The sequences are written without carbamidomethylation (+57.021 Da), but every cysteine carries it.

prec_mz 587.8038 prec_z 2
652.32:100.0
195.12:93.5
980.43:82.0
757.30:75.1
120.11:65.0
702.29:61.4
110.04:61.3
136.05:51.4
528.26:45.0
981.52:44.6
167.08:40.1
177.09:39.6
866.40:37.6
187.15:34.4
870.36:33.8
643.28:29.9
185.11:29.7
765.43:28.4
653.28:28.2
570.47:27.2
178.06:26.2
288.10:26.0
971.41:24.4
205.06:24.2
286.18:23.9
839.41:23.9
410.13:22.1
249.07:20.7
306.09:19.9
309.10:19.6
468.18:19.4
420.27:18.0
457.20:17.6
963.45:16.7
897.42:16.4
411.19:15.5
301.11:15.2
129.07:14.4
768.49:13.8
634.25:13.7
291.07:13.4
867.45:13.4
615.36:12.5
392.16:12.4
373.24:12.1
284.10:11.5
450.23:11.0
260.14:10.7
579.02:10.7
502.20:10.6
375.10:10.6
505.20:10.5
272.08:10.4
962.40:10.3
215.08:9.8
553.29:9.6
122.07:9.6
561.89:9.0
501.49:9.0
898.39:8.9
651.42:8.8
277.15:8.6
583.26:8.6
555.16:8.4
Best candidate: GHNTLPSPWR[+10.0083]
Confidence: almost certain, 99%
Modifications: a heavy SILAC label on R10 | Calculated monoisotopic mass: 1173.5919 Da | Mass error: +1.0 ppm | Matched intensity: 45% | Residues the ladder does not order: G1-H2, P8-W9
Fragment annotation:
185.11 y1
468.18 y3
555.16 y4
652.32 y5
765.43 y6
866.40 y7
980.43 y8
195.12 b2
309.10 b3
410.13 b4
450.23 y3-H2O
963.45 y8-NH3
177.09 b2-H2O
291.07 b3-H2O
392.16 b4-H2O
505.20 b5-H2O
167.08 a2
579.02 p-H2O++
110.04 H immonium
653.28 y5 M+1
867.45 y7 M+1
981.52 y8 M+1

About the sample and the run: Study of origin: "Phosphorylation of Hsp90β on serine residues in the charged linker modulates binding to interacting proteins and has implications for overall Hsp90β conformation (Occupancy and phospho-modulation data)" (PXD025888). Taxon: Homo sapiens. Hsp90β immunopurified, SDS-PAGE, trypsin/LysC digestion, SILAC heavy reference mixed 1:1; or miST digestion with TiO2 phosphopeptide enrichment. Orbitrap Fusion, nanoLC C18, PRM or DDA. The peptides were measured on Orbitrap Fusion. Fragment masses are of low resolution, good to about 0.5 m/z.